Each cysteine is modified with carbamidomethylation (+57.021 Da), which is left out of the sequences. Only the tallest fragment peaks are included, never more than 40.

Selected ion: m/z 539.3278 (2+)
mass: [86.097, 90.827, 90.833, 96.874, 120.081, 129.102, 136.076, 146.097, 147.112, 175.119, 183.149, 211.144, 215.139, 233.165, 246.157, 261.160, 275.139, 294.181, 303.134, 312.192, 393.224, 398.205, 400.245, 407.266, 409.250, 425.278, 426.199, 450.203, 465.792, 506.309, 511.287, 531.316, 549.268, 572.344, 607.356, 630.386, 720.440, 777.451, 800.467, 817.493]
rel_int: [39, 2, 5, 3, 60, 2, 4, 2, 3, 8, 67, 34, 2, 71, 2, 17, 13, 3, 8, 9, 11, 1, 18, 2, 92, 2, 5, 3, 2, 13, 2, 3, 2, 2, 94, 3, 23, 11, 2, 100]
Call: FLPITLFAR
Assignment confidence: 99%
PTMs: none
Theoretical neutral mass: 1076.6383 Da
Precursor error: +2.6 ppm
Intensity explained: 90%
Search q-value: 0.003
Neutral mass: 1076.641 Da
Peptide ends: one end was not made by the enzyme
Peak assignments: y1 +R = 175.12, y2 +A = 246.16, y3 +F = 393.22, y4 +L = 506.31, y5 +T = 607.36, y6 +I = 720.44, y7 +P = 817.49, y7++ = 409.25, y8++ +L = 465.79, b2 +FL = 261.16, b5 +PIT = 572.34, y7-NH3 = 800.47, y7-H2O++ = 400.25, a2 = 233.17, int(LP-CO) = 183.15, int(LP) = 211.14, int(IT) = 215.14, int(PIT-H2O) = 294.18, int(PIT) = 312.19, int(LPIT) = 425.28, imm L/I = 86.10, imm F = 120.08

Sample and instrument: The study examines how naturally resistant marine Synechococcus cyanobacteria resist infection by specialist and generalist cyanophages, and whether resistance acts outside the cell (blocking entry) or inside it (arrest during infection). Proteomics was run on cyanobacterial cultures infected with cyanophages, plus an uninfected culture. Sample details: organism: Synechococcus; treatment: cyanophage infection. Enzyme: trypsin. Which instrument and fragmentation? Q Exactive and HCD.